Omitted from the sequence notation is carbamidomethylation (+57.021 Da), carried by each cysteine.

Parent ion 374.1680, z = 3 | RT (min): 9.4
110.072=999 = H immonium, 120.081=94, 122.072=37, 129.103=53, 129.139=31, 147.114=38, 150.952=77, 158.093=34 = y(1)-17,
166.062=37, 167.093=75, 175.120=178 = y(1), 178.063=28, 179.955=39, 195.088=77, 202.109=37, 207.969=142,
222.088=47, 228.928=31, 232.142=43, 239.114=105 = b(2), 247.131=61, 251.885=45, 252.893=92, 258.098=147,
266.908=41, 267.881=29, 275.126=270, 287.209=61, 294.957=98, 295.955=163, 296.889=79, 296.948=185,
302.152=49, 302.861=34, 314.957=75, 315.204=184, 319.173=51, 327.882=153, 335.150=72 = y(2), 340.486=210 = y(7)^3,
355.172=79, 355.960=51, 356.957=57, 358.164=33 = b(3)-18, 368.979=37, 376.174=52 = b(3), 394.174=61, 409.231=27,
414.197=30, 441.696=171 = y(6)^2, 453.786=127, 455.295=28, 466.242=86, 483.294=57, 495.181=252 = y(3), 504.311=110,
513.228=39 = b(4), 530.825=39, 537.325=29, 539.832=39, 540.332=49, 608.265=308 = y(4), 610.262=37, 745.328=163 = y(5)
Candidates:
- THHHLCCR, probability 0.99
Formula: C44H69N19O12S2 | Calculated mass: 1119.4815 Da | Error: +0.6 ppm | Share of listed intensity explained: 42% | Bonds covered: 7 of 7 | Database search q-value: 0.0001 | From protein: Extracellular matrix protein 1 (ECM1, Q16610) | Protein positions: 378-385 | Protein's organism: Homo sapiens | Neutral mass: 1119.482 Da | Order taken from the database: none

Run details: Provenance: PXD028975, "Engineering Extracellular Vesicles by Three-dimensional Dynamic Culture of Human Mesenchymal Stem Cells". The sample comes from Homo sapiens. Protease for the digest: trypsin. The spectra were recorded on Q Exactive HF.